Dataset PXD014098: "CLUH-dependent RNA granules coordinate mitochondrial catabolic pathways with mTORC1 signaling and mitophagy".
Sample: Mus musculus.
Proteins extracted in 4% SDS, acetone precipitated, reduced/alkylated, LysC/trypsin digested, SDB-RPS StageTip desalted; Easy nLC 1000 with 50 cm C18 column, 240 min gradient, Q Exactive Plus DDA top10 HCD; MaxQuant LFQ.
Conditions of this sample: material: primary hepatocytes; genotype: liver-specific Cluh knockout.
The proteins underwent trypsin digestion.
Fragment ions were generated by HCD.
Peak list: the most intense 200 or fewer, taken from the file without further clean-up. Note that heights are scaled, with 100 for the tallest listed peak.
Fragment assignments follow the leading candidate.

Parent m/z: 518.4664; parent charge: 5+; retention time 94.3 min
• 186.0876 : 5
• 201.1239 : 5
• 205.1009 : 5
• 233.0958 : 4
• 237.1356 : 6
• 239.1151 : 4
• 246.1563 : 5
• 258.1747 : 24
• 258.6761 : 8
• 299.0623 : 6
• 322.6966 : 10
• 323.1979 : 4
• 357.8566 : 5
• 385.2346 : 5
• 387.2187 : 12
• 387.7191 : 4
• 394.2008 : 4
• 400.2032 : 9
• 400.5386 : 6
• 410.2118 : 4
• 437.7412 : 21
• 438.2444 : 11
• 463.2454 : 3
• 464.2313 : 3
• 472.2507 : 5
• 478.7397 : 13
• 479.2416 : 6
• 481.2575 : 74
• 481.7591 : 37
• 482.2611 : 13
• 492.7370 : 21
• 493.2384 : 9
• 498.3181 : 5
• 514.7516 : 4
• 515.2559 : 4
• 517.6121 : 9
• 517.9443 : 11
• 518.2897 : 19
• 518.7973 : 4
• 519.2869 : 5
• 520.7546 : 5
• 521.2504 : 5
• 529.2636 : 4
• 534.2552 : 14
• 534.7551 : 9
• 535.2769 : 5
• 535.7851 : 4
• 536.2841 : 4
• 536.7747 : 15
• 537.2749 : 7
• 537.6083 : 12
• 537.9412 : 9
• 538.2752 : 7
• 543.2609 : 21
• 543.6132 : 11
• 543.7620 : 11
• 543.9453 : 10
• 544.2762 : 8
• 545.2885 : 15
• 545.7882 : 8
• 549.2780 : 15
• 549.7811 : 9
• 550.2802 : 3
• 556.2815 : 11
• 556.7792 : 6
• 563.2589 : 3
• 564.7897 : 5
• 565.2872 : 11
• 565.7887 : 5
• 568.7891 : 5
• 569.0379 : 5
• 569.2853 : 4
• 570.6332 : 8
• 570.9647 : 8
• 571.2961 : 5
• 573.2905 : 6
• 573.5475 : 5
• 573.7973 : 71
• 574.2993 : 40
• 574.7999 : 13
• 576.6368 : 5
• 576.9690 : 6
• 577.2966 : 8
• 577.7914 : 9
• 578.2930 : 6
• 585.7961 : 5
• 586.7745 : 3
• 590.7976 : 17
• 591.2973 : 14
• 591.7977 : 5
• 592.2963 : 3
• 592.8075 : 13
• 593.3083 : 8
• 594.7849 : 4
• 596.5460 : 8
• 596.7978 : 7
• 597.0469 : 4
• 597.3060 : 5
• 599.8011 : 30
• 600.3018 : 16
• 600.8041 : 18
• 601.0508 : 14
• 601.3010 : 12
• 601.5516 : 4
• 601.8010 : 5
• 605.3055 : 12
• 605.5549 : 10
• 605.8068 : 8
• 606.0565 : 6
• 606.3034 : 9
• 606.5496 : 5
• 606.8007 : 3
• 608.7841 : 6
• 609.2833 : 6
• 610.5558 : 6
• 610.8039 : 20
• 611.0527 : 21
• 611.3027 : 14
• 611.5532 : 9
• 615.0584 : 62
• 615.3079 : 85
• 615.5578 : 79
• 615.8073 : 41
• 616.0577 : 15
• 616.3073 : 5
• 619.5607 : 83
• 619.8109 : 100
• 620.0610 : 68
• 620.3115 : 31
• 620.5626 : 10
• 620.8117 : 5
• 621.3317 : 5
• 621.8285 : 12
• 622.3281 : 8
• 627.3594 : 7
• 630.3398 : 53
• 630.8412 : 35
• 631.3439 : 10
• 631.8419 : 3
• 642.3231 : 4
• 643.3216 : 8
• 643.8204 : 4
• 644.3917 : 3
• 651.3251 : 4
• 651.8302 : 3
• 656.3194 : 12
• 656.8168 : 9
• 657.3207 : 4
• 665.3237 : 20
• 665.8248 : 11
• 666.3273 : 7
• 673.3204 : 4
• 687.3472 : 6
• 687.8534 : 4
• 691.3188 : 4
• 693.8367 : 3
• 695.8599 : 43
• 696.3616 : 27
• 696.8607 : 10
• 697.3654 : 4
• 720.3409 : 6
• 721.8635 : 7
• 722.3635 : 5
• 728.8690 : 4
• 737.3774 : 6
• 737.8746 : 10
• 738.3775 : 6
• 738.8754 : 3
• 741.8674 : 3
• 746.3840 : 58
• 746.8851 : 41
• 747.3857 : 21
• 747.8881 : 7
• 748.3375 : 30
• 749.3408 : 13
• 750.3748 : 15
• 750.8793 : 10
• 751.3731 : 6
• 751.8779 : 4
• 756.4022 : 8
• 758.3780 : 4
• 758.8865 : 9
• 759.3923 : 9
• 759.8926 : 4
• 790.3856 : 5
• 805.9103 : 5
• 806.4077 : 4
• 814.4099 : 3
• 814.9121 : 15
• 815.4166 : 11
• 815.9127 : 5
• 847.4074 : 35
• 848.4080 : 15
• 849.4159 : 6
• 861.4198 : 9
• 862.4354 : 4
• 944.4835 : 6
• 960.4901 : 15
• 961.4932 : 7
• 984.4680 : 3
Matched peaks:
m/z 246.1563: y2
m/z 258.1747: y4²⁺
m/z 322.6966: y5²⁺
m/z 387.2187: y6²⁺
m/z 437.7412: y7²⁺
m/z 481.2575: y8²⁺
m/z 545.2885: y9²⁺
m/z 573.7973: y10²⁺
m/z 630.3398: y11²⁺
m/z 695.8599: y12²⁺
m/z 746.3840: y13²⁺
m/z 814.9121: y14²⁺
m/z 543.6132: y14³⁺
m/z 576.6368: y15³⁺
m/z 861.4198: b7
m/z 960.4901: b8
m/z 549.2780: b9²⁺
m/z 599.8011: b10²⁺
m/z 400.2032: b10³⁺
m/z 665.3237: b11²⁺
m/z 721.8635: b12²⁺
m/z 750.3748: b13²⁺
m/z 814.4099: b14²⁺
m/z 385.2346: y3-NH3
m/z 498.3181: y4-NH3
m/z 627.3594: y5-NH3
m/z 756.4022: y6-NH3
m/z 944.4835: y8-NH3
m/z 472.2507: y8-H2O²⁺
m/z 536.7747: y9-NH3²⁺
m/z 564.7897: y10-H2O²⁺
m/z 565.2872: y10-NH3²⁺
m/z 621.3317: y11-H2O²⁺
m/z 621.8285: y11-NH3²⁺
m/z 687.3472: y12-NH3²⁺
m/z 737.3774: y13-H2O²⁺
m/z 737.8746: y13-NH3²⁺
m/z 805.9103: y14-H2O²⁺
m/z 590.7976: b10-H2O²⁺
m/z 656.3194: b11-H2O²⁺
m/z 741.8674: b13-NH3²⁺
m/z 186.0876: GQ internal
m/z 205.1009: TM-CO internal
m/z 233.0958: TM internal
m/z 237.1356: VH internal
m/z 239.1151: HT internal
m/z 563.2589: YRNE internal
m/z 258.6761: y4²⁺ iso1
m/z 323.1979: y5²⁺ iso1
m/z 387.7191: y6²⁺ iso1
m/z 400.5386: b10³⁺ iso1
m/z 438.2444: y7²⁺ iso1
m/z 481.7591: y8²⁺ iso1
m/z 482.2611: y8²⁺ iso2
m/z 537.2749: y9-NH3²⁺ iso1
m/z 543.9453: y14³⁺ iso1
m/z 544.2762: y14³⁺ iso2
m/z 545.7882: y9²⁺ iso1
m/z 549.7811: b9²⁺ iso1
m/z 550.2802: b9²⁺ iso2
m/z 565.7887: y10-NH3²⁺ iso1
m/z 574.2993: y10²⁺ iso1
m/z 574.7999: y10²⁺ iso2
m/z 576.9690: y15³⁺ iso1
m/z 591.2973: b10-H2O²⁺ iso1
m/z 591.7977: b10-H2O²⁺ iso2
m/z 592.2963: b10-H2O²⁺ iso3
m/z 600.3018: b10²⁺ iso1
m/z 600.8041: b10²⁺ iso2
m/z 601.3010: b10²⁺ iso3
m/z 622.3281: y11-NH3²⁺ iso1
m/z 630.8412: y11²⁺ iso1
m/z 631.3439: y11²⁺ iso2
m/z 631.8419: y11²⁺ iso3
m/z 656.8168: b11-H2O²⁺ iso1
m/z 657.3207: b11-H2O²⁺ iso2
m/z 665.8248: b11²⁺ iso1
m/z 666.3273: b11²⁺ iso2
m/z 687.8534: y12-NH3²⁺ iso1
m/z 696.3616: y12²⁺ iso1
m/z 696.8607: y12²⁺ iso2
m/z 697.3654: y12²⁺ iso3
m/z 722.3635: b12²⁺ iso1
m/z 738.3775: y13-NH3²⁺ iso1
m/z 738.8754: y13-NH3²⁺ iso2
m/z 746.8851: y13²⁺ iso1
m/z 747.3857: y13²⁺ iso2
m/z 747.8881: y13²⁺ iso3
m/z 750.8793: b13²⁺ iso1
m/z 806.4077: y14-H2O²⁺ iso1
m/z 815.4166: y14²⁺ iso1
m/z 815.9127: y14²⁺ iso2
m/z 961.4932: b8 iso1
Shortlist:
  LGQYRNEVHTMLGQSTEEIRAR, probability 0.99
PTMs: none | Calculated mass: 2587.2925 Da | Precursor mass error: +1.2 ppm | Cleavages seen: 13 of 21 | From protein: Apolipoprotein E (Apoe, P08226) | Position in protein: 125-146 | Taxon: Mus musculus | Observed mass: 2587.296 Da